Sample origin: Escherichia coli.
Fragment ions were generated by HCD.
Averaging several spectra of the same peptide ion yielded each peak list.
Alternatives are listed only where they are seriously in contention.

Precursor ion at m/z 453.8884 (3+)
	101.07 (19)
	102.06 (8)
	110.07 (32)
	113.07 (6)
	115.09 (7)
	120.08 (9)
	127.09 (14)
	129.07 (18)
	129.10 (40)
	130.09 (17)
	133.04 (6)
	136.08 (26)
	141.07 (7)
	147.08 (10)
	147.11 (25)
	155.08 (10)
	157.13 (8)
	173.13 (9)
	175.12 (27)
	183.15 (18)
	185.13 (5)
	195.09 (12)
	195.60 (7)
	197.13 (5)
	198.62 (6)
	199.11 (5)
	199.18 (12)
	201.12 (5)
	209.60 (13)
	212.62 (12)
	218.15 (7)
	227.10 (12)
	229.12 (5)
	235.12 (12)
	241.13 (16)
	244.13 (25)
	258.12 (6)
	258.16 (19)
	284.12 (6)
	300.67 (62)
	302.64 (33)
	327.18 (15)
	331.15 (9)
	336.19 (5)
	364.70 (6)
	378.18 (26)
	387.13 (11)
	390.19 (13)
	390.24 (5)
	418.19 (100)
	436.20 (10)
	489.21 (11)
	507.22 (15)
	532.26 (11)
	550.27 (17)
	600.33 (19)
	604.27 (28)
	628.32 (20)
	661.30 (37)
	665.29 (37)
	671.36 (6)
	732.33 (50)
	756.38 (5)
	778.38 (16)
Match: TRC(cam)PIAGPEC(cam)AK [near certain, 99%]
Chemical formula: C55H94N18O18S2
Share of listed intensity explained: 59%
Bonds covered: 10 of 11
Source protein: Oligopeptide transport ATP-binding protein OppF (oppF, P77737)
Residues the ladder does not order: T1-R2
What each peak is: 101.07 internal AG-CO, 102.06 imm E, 127.09 internal GP-CO, 129.07 internal AG, 129.10 y1-H2O, 130.09 y1-NH3, 133.04 imm C(cam), 147.11 y1, 155.08 internal GP, 157.13 internal IA-CO, 185.13 internal IA, 199.11 internal PE-CO, 201.12 y2-NH3, 209.60 b3++, 218.15 y2, 227.10 internal PE, 241.13 b2-NH3, 258.12 b4++, 258.16 b2, 284.12 internal GPE, 302.64 y5++, 331.15 y6++, 378.18 y3, 387.13 internal PEC(cam), 390.19 a3, 418.19 b3, 489.21 y4-H2O, 507.22 y4, 600.33 a5, 604.27 y5, 628.32 b5, 661.30 y6, 732.33 y7, 756.38 b7